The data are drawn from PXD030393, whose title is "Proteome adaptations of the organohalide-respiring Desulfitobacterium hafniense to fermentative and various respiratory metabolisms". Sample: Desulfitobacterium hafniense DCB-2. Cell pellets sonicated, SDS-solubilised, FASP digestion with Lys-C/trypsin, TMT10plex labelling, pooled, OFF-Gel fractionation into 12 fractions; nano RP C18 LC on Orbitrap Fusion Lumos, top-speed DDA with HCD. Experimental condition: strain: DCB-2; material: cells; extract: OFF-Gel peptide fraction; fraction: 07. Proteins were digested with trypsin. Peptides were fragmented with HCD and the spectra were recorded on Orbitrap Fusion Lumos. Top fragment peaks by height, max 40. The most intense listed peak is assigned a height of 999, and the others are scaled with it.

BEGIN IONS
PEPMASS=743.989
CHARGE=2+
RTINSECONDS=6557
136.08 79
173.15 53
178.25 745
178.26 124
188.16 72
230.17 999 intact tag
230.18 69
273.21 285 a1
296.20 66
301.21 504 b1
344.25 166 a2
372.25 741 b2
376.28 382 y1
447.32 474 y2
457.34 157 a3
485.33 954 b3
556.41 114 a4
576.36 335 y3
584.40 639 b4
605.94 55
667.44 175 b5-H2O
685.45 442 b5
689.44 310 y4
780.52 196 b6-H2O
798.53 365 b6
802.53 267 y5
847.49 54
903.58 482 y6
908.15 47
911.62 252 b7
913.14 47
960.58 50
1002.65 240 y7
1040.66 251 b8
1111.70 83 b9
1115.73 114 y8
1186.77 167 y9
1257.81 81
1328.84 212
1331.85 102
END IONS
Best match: (+229.16)-AALVTLIEAK(+229.16) (high)
PTMs: a TMT 6/10/11-plex tag on the N-terminus and a TMT 6/10/11-plex tag on K10
Molecular formula: C63[13C]8H125N13[15N]2O18
Calculated mass: 1485.9536 Da
Intensity explained: 83%
Residues the ladder does not order: none